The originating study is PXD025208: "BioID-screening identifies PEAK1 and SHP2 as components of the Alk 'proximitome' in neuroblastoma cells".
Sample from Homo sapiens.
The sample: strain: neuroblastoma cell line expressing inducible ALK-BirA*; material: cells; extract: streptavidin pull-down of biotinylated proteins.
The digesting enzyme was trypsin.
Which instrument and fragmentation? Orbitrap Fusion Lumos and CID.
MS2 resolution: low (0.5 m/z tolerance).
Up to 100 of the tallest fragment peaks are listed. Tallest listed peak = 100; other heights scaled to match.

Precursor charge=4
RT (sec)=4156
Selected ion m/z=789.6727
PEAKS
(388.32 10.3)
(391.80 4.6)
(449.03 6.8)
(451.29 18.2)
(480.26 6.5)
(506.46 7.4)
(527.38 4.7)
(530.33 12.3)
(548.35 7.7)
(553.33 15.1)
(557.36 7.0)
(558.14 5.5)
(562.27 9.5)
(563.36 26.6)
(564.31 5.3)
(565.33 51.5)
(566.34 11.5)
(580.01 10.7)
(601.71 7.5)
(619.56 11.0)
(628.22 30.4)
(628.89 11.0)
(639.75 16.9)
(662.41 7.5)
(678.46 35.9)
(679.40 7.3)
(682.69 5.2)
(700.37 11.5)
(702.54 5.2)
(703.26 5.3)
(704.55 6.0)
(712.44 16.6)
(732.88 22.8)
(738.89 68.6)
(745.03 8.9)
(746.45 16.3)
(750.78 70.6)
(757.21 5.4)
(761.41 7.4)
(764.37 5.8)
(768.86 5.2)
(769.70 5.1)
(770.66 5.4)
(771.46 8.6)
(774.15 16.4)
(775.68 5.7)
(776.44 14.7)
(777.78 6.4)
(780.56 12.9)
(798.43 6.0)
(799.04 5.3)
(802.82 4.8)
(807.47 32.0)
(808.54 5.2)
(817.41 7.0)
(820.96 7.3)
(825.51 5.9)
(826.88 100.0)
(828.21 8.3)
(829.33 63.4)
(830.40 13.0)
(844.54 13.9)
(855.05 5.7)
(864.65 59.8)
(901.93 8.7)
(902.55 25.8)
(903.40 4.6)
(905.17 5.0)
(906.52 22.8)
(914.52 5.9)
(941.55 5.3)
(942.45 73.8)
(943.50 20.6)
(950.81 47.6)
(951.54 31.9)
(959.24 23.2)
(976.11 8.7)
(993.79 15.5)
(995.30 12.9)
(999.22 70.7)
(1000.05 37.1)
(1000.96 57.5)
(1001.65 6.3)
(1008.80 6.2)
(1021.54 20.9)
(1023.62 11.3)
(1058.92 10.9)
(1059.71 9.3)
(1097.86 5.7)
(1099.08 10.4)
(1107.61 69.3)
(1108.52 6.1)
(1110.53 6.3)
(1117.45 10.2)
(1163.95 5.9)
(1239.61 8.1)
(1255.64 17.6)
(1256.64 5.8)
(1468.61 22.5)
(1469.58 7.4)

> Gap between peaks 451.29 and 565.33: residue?
It works out to 114.04, which fits asparagine (N) (residue mass 114.04).

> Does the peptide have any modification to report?
Yes, the peptide bears a TMTpro tag on the N-terminus, methylthio (MMTS) blocking on C1, a TMTpro tag on K11 and a TMTpro tag on K19.

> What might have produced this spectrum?
(+304.21)-C(+45.99)VFELPAENDK(+304.21)PHDVEINK(+304.21) 0.99

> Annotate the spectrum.
451.29 = y1, 565.33 = y2, 678.46 = y3, 807.47 = y4, 906.52 = y5, 1021.54 = y6, 580.01 = y7++, 1255.64 = y8, 844.54 = y9++, 563.36 = y9+++, 901.93 = y10++, 959.24 = y11++, 639.75 = y11+++, 1023.62 = y12++, 1107.61 = y14++, 738.89 = y14+++, 776.44 = y15+++, 553.33 = b2, 700.37 = b3, 829.33 = b4, 942.45 = b5, 1110.53 = b7, 1468.61 = b10, 950.81 = b11++, 999.22 = b12++, 712.44 = b13+++, 750.78 = b14+++, 826.88 = b16+++, 864.65 = b17+++, 548.35 = y2-NH3, 1058.92 = y13++ or b13-H2O++, 1239.61 = b8 or b16++, 566.34 = y2 13C, 679.40 = y3 13C, 808.54 = y4 13C, 830.40 = b4 13C, 943.50 = b5 13C, 1256.64 = y8 13C, 1469.58 = b10 13C

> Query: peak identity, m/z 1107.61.
The peak at m/z 1107.61 is y14++: the last 14 residues (PAENDKPHDVEINK), charge 2+.